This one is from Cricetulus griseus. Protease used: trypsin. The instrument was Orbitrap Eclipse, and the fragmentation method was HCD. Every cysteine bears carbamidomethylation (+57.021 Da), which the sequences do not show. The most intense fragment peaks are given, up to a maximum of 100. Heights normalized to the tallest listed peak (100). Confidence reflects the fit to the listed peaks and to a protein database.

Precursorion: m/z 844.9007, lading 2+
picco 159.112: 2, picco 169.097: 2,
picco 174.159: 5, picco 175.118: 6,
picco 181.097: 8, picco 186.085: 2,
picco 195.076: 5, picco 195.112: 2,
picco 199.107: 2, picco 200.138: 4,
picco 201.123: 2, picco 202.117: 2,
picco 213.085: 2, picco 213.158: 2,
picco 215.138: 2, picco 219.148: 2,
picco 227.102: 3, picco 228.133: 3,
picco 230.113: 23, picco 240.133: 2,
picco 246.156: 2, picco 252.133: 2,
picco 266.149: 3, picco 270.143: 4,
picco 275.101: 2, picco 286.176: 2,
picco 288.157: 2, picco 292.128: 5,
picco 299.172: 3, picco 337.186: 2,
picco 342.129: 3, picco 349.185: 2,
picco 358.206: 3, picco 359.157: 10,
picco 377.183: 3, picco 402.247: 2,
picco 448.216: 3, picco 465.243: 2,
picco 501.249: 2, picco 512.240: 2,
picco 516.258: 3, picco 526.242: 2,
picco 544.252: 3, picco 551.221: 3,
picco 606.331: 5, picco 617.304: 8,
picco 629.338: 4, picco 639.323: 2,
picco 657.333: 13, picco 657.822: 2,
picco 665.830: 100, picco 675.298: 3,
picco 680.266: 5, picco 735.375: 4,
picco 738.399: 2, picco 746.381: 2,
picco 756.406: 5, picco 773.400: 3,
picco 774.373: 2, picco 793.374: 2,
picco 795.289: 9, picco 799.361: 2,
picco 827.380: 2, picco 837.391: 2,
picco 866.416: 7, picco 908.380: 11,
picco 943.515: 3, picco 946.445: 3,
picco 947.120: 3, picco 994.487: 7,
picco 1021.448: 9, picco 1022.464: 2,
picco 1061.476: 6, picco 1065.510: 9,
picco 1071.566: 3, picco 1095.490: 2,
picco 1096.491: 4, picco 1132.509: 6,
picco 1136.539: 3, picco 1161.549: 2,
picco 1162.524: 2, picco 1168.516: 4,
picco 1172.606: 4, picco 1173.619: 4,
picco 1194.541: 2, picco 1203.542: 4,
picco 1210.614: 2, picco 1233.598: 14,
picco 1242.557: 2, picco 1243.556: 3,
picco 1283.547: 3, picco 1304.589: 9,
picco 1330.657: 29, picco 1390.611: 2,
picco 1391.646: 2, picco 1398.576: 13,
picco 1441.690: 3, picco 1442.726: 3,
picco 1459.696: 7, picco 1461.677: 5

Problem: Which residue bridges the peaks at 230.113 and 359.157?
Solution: The peaks are 129.044 apart, matching glutamate (E) with residue mass 129.043.

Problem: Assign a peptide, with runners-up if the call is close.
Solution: TQEPPAAQMEGFLNR
Chance of being right: 0.99

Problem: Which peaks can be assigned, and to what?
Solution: 169.097 is int(PA), 175.118 is y1, 195.112 is int(PP), 199.107 is int(EP-CO), 200.138 is int(LN-CO), 202.117 is a2, 213.085 is b2-NH3, 227.102 is int(EP), 228.133 is int(LN), 230.113 is b2, 240.133 is int(PAA), 266.149 is int(PPA), 337.186 is int(PPAA), 342.129 is b3-NH3, 359.157 is b3, 402.247 is y3, 465.243 is int(PPAAQ), 606.331 is y5, 617.304 is y11^2+, 665.830 is y12^2+, 735.375 is y6, 866.416 is y7, 1065.510 is y9, 1136.539 is y10, 1233.598 is y11, 1330.657 is y12, 1441.690 is y13-H2O, 1459.696 is y13

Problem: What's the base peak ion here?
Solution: The peak at m/z 665.830 is assigned to y12^2+, which represents the last 12 residues (PPAAQMEGFLNR), charge 2+.

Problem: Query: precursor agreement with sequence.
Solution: m/z (calc) = 844.9067; error = -7.1 ppm.

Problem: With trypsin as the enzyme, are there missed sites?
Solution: Zero.